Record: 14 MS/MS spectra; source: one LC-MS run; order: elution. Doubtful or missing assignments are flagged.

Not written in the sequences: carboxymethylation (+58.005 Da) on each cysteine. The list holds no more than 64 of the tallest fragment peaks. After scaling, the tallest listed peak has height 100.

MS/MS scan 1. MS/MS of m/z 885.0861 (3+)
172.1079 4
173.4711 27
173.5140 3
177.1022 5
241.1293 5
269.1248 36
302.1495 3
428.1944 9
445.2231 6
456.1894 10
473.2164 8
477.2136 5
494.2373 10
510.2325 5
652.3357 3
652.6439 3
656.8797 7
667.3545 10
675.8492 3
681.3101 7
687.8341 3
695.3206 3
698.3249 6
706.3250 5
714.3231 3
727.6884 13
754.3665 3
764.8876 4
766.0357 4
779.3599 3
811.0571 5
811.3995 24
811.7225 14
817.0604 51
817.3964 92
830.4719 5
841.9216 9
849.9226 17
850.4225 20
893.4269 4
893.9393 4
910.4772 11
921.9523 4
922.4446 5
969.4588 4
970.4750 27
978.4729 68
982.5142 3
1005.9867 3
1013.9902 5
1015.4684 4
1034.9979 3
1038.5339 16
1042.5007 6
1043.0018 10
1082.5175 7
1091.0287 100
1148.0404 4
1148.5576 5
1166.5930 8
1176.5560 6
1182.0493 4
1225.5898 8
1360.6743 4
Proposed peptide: GFPGNPGAP[Oxidation]GSP[Oxidation]GPAGHQGAVGSP[Oxidation]GPAGPR (65%)
Fragment annotation: 1091.0287 y25 2+; 817.3964 y28 3+ iso1; 978.4729 y22 2+; 817.0604 y28 3+; 269.1248 internal-PGN; 811.3995 y9; 850.4225 y19 2+ iso1; 849.9226 y19 2+; 1038.5339 y12; 910.4772 y10; 1043.0018 y24 2+ iso1; 494.2373 internal-PGNPGA; 456.1894 b5-NH3; 667.3545 y7; 473.2164 b5; 1166.5930 y13; 1082.5175 y25-NH3 2+; 681.3101 b8-NH3; 698.3249 b8; 1176.5560 y27 2+; 445.2231 a5; 1042.5007 y24 2+; 1013.9902 y23 2+; 177.1022 a2; 969.4588 y22-H2O 2+; 1360.6743 y15; 764.8876 y17 2+; 893.4269 y20 2+; 921.9523 y21 2+; 1148.0404 y26 2+; 652.3357 y14 2+; 302.1495 b3

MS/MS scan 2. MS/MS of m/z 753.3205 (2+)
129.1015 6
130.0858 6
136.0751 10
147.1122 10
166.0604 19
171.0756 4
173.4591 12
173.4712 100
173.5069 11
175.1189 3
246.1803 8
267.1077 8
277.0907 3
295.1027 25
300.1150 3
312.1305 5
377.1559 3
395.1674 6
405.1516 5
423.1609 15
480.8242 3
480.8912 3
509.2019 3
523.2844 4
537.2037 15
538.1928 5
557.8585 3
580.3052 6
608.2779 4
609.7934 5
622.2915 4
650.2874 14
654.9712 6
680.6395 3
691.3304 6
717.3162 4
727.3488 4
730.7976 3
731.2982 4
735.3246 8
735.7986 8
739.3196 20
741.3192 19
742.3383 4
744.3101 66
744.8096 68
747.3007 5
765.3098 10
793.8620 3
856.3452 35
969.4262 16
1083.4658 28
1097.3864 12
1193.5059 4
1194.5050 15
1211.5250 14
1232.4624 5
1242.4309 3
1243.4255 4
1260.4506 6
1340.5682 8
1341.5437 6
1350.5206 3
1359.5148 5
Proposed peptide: [Formyl]-HEQNIDCGGGYVK (85%)
Fragment annotation: 744.8096 p-NH3 2+; 744.3101 p-H2O 2+; 856.3452 y8; 1083.4658 y10; 295.1027 b2; 166.0604 b1; 741.3192 y7; 969.4262 y9; 537.2037 b4; 1194.5050 y11-NH3; 423.1609 b3; 1211.5250 y11; 650.2874 b5; 1097.3864 b10; 147.1122 y1; 765.3098 b6; 136.0751 imm(Y); 1340.5682 y12; 267.1077 a2; 246.1803 y2; 1260.4506 b11; 130.0858 y1-NH3; 580.3052 y6; 395.1674 a3; 129.1015 y1-H2O; 1359.5148 b12; 405.1516 b3-H2O; 1232.4624 a11; 747.3007 b6-H2O; 622.2915 a5; 1193.5059 y11-H2O; 523.2844 y5; 1243.4255 b11-NH3; 1242.4309 b11-H2O; 277.0907 b2-H2O

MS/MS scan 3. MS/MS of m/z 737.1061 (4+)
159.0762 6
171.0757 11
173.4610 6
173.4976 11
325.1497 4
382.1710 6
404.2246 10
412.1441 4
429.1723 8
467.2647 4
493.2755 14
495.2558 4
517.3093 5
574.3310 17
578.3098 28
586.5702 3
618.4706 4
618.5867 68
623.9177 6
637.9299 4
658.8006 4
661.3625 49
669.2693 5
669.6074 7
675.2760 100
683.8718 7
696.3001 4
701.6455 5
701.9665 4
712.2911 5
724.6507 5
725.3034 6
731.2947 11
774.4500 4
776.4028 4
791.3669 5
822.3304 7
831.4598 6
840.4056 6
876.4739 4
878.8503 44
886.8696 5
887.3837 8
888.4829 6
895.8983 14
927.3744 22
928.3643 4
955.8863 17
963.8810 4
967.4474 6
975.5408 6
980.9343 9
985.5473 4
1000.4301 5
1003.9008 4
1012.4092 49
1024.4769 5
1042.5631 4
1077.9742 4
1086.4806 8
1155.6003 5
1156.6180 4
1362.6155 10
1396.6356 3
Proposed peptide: GDAGQP[Oxidation]GEKGSP[Oxidation]GPQGPP[Oxidation]GAP[Oxidation]GPGGISGITGAR (30%)
Fragment annotation: 661.3625 y7; 578.3098 y13 2+; 574.3310 y6; 493.2755 y11 2+; 895.8983 b20 2+; 404.2246 y4; 980.9343 b22 2+; 429.1723 b5; 887.3837 b20-NH3 2+; 1086.4806 b25 2+; 382.1710 internal-P[Oxidation]GPGG; 831.4598 y9; 888.4829 y10; 1000.4301 b11; 517.3093 y5; 1155.6003 y13; 1077.9742 b25-NH3 2+; 325.1497 internal-GPP[Oxidation]G; 985.5473 y11; 412.1441 b5-NH3; 774.4500 y8; 495.2558 internal-P[Oxidation]GPGGI; 1042.5631 y12

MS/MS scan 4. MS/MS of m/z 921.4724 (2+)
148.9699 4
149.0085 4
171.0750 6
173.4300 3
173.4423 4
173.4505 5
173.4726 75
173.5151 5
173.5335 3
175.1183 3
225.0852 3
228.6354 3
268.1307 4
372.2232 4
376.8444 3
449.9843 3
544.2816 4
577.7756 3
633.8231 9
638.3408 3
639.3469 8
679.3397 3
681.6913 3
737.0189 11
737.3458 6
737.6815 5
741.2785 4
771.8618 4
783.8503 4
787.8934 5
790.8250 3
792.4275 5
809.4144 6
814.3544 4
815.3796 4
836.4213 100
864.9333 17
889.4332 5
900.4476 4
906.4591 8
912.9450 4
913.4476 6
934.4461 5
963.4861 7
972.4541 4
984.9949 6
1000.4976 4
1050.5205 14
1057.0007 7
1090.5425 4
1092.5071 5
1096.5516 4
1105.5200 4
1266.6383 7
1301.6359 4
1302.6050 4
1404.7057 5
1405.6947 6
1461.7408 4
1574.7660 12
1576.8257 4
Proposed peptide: IGPP[Oxidation]GPSGISGPP[Oxidation]GPP[Oxidation]GPAGK (70%)
Fragment annotation: 836.4213 y19 2+; 864.9333 y20 2+; 1050.5205 y12; 1574.7660 y18; 906.4591 y10; 639.3469 y7; 963.4861 y11; 913.4476 p-NH3 2+ iso1; 171.0750 internal-P[Oxidation]G; 809.4144 y9; 787.8934 y18 2+; 889.4332 y10-NH3; 1404.7057 y16; 792.4275 b9; 1461.7408 y17; 372.2232 y4; 268.1307 internal-GPP[Oxidation]; 912.9450 p-NH3 2+; 679.3397 b8

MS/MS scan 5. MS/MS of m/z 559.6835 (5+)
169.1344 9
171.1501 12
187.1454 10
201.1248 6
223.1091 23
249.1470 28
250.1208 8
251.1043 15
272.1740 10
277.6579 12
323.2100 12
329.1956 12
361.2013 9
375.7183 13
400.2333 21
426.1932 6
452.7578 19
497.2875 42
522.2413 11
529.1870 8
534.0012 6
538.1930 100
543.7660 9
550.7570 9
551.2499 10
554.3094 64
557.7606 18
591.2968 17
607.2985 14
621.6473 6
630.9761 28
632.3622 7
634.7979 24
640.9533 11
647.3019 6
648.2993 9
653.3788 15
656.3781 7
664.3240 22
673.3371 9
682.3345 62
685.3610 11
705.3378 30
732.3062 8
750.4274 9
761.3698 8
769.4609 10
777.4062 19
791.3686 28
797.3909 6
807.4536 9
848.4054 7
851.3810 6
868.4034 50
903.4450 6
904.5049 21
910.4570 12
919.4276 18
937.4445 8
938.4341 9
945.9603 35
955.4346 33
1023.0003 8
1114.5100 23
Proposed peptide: GHNGLQGLP[Oxidation]GLAGHHGDQGAPGPVGPAGPR (40%)
Fragment annotation: 554.3094 y6; 682.3345 b22 3+; 497.2875 y5; 945.9603 b20 2+; 249.1470 y5 2+; 630.9761 b20 3+; 664.3240 b7; 904.5049 y10; 400.2333 y4; 777.4062 b8; 452.7578 y10 2+; 653.3788 y7; 607.2985 b6; 375.7183 y8 2+; 277.6579 y6 2+; 329.1956 y3; 272.1740 y2; 750.4274 y8; 807.4536 y9; 673.3371 y22 3+; 1023.0003 b22 2+; 937.4445 b20-NH3 2+

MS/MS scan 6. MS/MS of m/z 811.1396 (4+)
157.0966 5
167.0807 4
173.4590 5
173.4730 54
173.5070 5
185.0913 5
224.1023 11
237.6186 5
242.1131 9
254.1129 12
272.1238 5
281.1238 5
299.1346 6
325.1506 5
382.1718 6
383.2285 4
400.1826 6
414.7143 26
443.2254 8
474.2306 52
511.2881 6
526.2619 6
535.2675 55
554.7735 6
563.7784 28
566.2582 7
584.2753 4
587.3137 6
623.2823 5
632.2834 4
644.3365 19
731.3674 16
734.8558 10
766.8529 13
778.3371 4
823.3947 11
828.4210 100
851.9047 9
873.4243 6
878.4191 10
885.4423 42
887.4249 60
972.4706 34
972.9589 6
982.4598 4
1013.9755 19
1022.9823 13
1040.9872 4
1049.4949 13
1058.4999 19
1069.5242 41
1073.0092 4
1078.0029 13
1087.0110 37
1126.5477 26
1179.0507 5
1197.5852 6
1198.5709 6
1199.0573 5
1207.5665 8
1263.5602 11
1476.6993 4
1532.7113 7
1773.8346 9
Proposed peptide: GPSGPP[Oxidation]GPDGNKGEP[Oxidation]GVLGAP[Oxidation]GTAGPSGPSGLP[Oxidation]GER (65%)
Fragment annotation: 828.4210 y8; 887.4249 b20 2+; 535.2675 y11 2+; 474.2306 y4; 885.4423 y9; 1069.5242 y11; 1087.0110 b25 2+; 972.4706 y10; 563.7784 y12 2+; 414.7143 y8 2+; 1126.5477 y12; 644.3365 y6; 1058.4999 b24 2+; 1013.9755 b23-H2O 2+; 731.3674 y7; 766.8529 b17 2+; 1022.9823 b23 2+; 1049.4949 b24-H2O 2+; 1078.0029 b25-H2O 2+; 254.1129 internal-P[Oxidation]GT-H2O; 224.1023 b3-H2O; 823.3947 b18 2+; 1263.5602 b14; 734.8558 y16 2+; 878.4191 b20-H2O 2+; 242.1131 b3; 851.9047 b19 2+; 1773.8346 b20; 443.2254 y9 2+; 1207.5665 b28 2+; 566.2582 b7; 587.3137 y5; 299.1346 b4; 554.7735 y12-H2O 2+; 400.1826 internal-P[Oxidation]GTAG; 511.2881 internal-P[Oxidation]GVLGA; 1197.5852 y13; 526.2619 y11-H2O 2+; 272.1238 internal-P[Oxidation]GT; 281.1238 b4-H2O; 623.2823 b14-H2O 2+; 325.1506 internal-GPP[Oxidation]G; 157.0966 internal-GV; 1199.0573 b28-NH3 2+; 237.6186 y4 2+; 1179.0507 b27 2+; 185.0913 internal-PS; 383.2285 internal-P[Oxidation]GVL; 778.3371 b9; 632.2834 b14 2+; 167.0807 internal-PS-H2O

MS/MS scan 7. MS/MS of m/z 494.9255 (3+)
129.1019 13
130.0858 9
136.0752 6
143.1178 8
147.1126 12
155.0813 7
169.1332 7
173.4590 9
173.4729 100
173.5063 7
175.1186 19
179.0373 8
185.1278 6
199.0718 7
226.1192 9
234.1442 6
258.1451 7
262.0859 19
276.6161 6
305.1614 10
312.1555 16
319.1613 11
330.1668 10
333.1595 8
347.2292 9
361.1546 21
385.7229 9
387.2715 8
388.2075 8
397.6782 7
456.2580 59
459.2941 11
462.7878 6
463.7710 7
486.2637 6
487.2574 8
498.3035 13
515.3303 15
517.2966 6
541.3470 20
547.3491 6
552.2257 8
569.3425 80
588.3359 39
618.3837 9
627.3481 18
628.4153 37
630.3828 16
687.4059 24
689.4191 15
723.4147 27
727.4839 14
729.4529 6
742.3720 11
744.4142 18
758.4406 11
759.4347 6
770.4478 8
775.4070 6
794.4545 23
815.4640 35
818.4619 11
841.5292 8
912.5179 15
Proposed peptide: PVGHCLEAATVLSK (90%)
Fragment annotation: 689.4191 y7; 129.1019 y1-H2O; 147.1126 y1; 818.4619 y8; 130.0858 y1-NH3; 347.2292 y3; 618.3837 y6; 552.2257 b5; 333.1595 b6 2+; 169.1332 a2; 397.6782 b7 2+; 276.6161 b5 2+; 234.1442 y2; 547.3491 y5

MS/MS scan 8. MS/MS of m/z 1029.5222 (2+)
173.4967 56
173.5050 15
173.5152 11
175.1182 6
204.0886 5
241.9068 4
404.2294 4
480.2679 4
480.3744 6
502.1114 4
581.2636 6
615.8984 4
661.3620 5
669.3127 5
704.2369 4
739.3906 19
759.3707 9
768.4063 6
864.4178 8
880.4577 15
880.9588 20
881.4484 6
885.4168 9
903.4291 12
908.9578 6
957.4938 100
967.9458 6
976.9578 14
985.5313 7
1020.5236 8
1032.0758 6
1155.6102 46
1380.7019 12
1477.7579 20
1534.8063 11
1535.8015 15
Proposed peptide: GSPGPQGPPGAP[Oxidation]GPGGISGITGAR (35%) / GSPGPQGPPGAPGP[Oxidation]GGISGITGAR (5%)
Fragment annotation for the first candidate: 957.4938 y22 2+; 1155.6102 y13; 880.9588 y20 2+ iso1; 1477.7579 y17; 739.3906 y17 2+; 1535.8015 y18 iso1; 880.4577 y20 2+; 903.4291 b11; 1380.7019 y16; 1534.8063 y18; 885.4168 b11-H2O; 1020.5236 p-H2O 2+; 985.5313 y11; 581.2636 b7; 908.9578 y21 2+; 175.1182 y1; 661.3620 y7; 404.2294 y4

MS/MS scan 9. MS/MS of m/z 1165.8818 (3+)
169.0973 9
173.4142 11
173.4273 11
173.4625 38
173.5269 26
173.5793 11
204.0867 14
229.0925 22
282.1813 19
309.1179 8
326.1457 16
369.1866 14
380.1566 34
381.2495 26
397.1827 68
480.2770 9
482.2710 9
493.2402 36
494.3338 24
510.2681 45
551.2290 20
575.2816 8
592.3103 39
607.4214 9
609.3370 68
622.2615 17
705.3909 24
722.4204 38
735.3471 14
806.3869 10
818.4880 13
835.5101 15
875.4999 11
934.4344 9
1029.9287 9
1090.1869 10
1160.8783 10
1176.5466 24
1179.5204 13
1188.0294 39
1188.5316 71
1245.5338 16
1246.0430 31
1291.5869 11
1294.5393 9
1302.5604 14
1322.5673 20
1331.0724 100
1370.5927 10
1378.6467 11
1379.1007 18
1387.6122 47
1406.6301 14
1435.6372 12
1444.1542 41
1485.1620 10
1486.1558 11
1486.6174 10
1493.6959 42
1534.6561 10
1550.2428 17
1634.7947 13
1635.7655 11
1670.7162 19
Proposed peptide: NNPAIVIIGNN[Deamidated]GQIQYDHQNDGANQALASCQR (85%) / NNPAIVIIGNNGQIQYDHQN[Deamidated]DGANQALASCQR (10%)
Fragment annotation for the first candidate: 1331.0724 y24 2+; 1188.5316 y21 2+ iso1; 397.1827 b4; 609.3370 b6; 1387.6122 y25 2+; 510.2681 b5; 1493.6959 y27 2+; 1444.1542 y26 2+; 1188.0294 y21 2+; 592.3103 b6-NH3; 722.4204 b7; 493.2402 b5-NH3; 380.1566 b4-NH3; 1246.0430 y22 2+ iso1; 381.2495 internal-PAIV; 705.3909 b7-NH3; 494.3338 internal-PAIVI; 1176.5466 y11; 229.0925 b2; 1322.5673 y24-NH3 2+; 551.2290 y4; 282.1813 internal-PAI; 1670.7162 y15; 1379.1007 y25-NH3 2+; 1550.2428 y28 2+; 622.2615 y5; 326.1457 b3; 1245.5338 y22 2+; 835.5101 b8; 369.1866 a4; 1302.5604 y23 2+; 735.3471 y6; 818.4880 b8-NH3; 1179.5204 y21-NH3 2+; 1435.6372 y26-NH3 2+; 875.4999 b9-NH3; 1291.5869 y12; 806.3869 y7; 1485.1620 y27-NH3 2+; 482.2710 a5; 607.4214 internal-PAIVII; 1029.9287 y18-H2O 2+; 934.4344 y8; 169.0973 internal-PA; 309.1179 b3-NH3

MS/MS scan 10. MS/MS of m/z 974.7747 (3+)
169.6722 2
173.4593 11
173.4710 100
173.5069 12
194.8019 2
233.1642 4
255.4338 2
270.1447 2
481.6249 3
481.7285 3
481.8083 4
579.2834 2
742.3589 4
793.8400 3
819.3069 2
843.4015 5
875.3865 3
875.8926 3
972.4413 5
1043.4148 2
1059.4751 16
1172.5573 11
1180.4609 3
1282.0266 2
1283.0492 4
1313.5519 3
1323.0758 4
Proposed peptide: LFEGENEHLASMNNYLSETYQEFR at M+1 (90%)
Fragment annotation: 1059.4751 y8; 1172.5573 y9; 972.4413 y7; 843.4015 y6; 742.3589 y5; 233.1642 a2; 875.8926 b15 2+ iso1; 793.8400 b14 2+; 875.3865 b15 2+; 579.2834 y4

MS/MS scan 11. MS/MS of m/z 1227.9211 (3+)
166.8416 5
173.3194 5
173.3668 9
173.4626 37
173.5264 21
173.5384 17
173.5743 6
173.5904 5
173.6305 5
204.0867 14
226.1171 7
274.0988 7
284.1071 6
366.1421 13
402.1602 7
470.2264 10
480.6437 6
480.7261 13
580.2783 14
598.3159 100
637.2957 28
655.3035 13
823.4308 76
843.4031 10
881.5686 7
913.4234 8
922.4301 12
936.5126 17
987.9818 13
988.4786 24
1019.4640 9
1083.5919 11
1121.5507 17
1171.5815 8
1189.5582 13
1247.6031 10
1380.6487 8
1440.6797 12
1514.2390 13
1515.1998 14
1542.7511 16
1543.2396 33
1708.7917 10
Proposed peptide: TGDAGPVGPP[Oxidation]GPP[Oxidation]GPPGP[Oxidation]PGPPSGGFDFSFLPQPPQEK (20%) / TGDAGPVGP[Oxidation]PGPP[Oxidation]GPPGPP[Oxidation]GPPSGGFDFSFLPQPPQEK (20%)
Fragment annotation for the first candidate: 598.3159 y5; 823.4308 y7; 1543.2396 y31 2+ iso1; 637.2957 b8-H2O; 988.4786 y18 2+ iso1; 1121.5507 y21 2+; 936.5126 y8; 1542.7511 y31 2+; 580.2783 b7-H2O; 1514.2390 y30 2+; 655.3035 b8; 987.9818 y18 2+; 1189.5582 b14; 1440.6797 b17; 922.4301 b11; 1083.5919 y9; 1019.4640 b12; 1380.6487 y27 2+; 226.1171 internal-PQ; 274.0988 b3; 402.1602 b5

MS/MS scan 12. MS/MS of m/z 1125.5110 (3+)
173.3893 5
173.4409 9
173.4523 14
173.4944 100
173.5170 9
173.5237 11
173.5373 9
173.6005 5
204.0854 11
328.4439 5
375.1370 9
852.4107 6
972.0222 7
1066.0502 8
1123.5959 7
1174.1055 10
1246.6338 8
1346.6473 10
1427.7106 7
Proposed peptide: MENFCNSGSTDTSPVIN[Deamidated]AVTHALTSTTPYTR (45%)
Fragment annotation: 1174.1055 y22 2+; 1346.6473 y26 2+; 375.1370 b3; 1066.0502 y20 2+; 1123.5959 y21 2+; 972.0222 y18 2+

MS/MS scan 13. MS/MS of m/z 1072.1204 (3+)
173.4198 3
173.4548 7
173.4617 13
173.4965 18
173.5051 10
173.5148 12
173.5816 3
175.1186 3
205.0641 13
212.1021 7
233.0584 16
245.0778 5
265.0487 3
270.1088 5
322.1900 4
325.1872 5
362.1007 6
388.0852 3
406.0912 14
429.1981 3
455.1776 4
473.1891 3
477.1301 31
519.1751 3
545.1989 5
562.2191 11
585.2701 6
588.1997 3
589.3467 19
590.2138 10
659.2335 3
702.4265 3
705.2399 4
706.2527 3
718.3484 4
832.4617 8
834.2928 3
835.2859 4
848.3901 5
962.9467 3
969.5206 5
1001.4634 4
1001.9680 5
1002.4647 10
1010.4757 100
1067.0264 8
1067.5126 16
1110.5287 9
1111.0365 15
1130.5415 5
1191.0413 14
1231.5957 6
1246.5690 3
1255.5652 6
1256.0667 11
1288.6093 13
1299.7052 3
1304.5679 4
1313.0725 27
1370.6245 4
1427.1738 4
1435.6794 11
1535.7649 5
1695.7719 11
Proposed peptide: ACEDIDECSLPNICVFGTCHNLP[Oxidation]GLFR (35%) / ACEDIDECSLPNICVFGTCH[Oxidation]NLPGLFR (30%)
Fragment annotation for the first candidate: 1010.4757 y17 2+; 477.1301 b4; 1313.0725 y22 2+; 233.0584 b2; 1111.0365 y19 2+ iso1; 1191.0413 y20 2+; 406.0912 internal-CED; 1288.6093 y11; 205.0641 a2; 1256.0667 y21 2+ iso1; 1435.6794 y12; 562.2191 a5; 1695.7719 y14; 1002.4647 y17-NH3 2+ iso1; 590.2138 b5; 1110.5287 y19 2+; 832.4617 y7; 1067.0264 y18 2+; 212.1021 internal-PN; 1231.5957 y10; 1255.5652 y21 2+; 362.1007 b3; 585.2701 internal-PNICV; 1001.9680 y17-NH3 2+; 245.0778 internal-ED; 1130.5415 y9; 325.1872 internal-LPN; 848.3901 y14 2+; 969.5206 y8; 705.2399 b6; 718.3484 y12 2+; 322.1900 y2; 1304.5679 y22-NH3 2+; 1001.4634 y17-H2O 2+; 519.1751 internal-CEDI; 1246.5690 y21-H2O 2+; 834.2928 b7; 175.1186 y1; 473.1891 internal-EDID

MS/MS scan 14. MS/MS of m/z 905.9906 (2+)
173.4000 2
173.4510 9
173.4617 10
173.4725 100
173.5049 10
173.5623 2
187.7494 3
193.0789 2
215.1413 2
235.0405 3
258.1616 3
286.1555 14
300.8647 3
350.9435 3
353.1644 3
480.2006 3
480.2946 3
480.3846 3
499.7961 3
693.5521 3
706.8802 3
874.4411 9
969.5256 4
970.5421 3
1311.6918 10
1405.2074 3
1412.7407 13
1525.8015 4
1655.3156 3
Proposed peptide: VWITN[Deamidated]GGLASVFTVFAK (80%)
Fragment annotation: 286.1555 b2; 1412.7407 y14; 1311.6918 y13; 1525.8015 y15; 969.5256 y9; 706.8802 y14 2+; 258.1616 a2

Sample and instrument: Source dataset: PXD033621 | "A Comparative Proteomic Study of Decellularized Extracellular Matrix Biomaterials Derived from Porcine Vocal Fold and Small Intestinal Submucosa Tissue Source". Sample origin: Sus scrofa. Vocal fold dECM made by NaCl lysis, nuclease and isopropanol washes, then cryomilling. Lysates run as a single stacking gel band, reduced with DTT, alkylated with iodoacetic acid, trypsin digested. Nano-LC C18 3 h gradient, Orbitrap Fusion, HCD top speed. Sample conditions: material: vocal fold; treatment: decellularized. The enzyme used for digestion was trypsin. The instrument was Orbitrap Fusion.